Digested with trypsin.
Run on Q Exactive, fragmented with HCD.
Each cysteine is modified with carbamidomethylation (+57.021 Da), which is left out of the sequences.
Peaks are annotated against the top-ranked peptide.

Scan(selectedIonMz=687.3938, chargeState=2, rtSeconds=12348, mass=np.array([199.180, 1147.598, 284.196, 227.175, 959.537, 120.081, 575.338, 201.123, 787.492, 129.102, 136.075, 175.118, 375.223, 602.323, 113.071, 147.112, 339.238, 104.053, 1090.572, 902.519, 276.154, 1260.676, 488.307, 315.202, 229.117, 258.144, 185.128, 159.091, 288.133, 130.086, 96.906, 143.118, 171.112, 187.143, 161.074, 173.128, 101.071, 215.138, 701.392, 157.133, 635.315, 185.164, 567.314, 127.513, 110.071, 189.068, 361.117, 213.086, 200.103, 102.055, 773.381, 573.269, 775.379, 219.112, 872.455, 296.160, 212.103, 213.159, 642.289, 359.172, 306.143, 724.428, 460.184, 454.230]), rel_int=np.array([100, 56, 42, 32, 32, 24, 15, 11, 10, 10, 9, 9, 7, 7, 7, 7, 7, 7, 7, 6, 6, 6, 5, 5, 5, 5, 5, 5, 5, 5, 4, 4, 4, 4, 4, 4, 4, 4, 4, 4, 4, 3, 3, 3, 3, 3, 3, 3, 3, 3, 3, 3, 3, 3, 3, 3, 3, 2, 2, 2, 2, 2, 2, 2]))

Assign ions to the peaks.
{"immonium E": 102.055, "immonium M": 104.053, "y1-H2O": 129.102, "y1-NH3": 130.086, "LG-CO internal": 143.118, "y1": 147.112, "GM-CO internal": 161.074, "LG internal": 171.112, "LS-CO internal": 173.128, "VL-CO internal": 185.164, "GM internal": 189.068, "a2": 199.180, "LS internal": 201.123, "VL internal": 213.159, "b2": 227.175, "VE internal": 229.117, "y2-H2O": 258.144, "y2": 276.154, "b3": 284.196, "LGMG internal": 359.172, "GMGD internal": 361.117, "y3": 375.223, "y4": 488.307, "y5": 575.338, "y7": 787.492, "y8": 902.519, "y9": 959.537, "y10": 1090.572, "y11": 1147.598, "y12": 1260.676}

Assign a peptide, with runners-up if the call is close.
ILGMGDVLSLVEK
ID confidence: probable

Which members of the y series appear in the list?
y1, y2, y3, y4, y5, y7, y8, y9, y10, y11 and y12.

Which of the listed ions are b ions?
b2 and b3.

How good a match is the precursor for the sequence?
We calculate m/z 687.3891, so the error is +6.9 ppm.

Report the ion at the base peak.
The identity of the m/z 199.180 peak is a2: the first 2 residues (IL), charge 1+, minus CO.